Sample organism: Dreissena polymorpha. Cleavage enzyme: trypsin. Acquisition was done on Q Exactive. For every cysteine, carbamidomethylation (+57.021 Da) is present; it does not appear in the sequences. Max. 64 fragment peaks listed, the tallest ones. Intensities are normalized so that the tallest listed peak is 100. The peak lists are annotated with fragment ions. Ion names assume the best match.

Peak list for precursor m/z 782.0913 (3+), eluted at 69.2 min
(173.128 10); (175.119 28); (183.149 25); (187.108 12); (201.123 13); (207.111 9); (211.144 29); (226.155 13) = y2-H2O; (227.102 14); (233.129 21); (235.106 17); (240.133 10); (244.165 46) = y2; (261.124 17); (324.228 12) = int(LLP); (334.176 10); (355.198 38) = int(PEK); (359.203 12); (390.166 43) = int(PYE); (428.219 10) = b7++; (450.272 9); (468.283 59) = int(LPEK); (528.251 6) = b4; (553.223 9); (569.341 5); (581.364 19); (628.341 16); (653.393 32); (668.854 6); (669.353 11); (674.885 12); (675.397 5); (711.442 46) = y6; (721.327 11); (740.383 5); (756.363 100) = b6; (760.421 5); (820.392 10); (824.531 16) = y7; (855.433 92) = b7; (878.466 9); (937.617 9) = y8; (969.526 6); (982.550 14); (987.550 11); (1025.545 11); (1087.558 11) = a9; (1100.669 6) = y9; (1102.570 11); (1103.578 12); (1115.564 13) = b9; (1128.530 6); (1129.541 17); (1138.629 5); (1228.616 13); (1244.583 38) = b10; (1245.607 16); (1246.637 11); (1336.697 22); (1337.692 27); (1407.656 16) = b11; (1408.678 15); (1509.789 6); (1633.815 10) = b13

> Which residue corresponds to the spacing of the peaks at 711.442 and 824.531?
They sit 113.089 apart, and that matches leucine or isoleucine (L/I) (residue mass 113.084).

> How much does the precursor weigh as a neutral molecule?
Subtract 1.00728 from the m/z and multiply the result by 3: 2343.252 Da.

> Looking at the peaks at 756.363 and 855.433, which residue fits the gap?
The residue mass of valine (V) is 99.068, which matches the gap of 99.070.

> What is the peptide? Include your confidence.
RNEQLDVPYEYLLPEKIPK (prob. 99%)

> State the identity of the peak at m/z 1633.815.
m/z 1633.815 is due to b13, that is, the first 13 residues (RNEQLDVPYEYLL), charge 1+.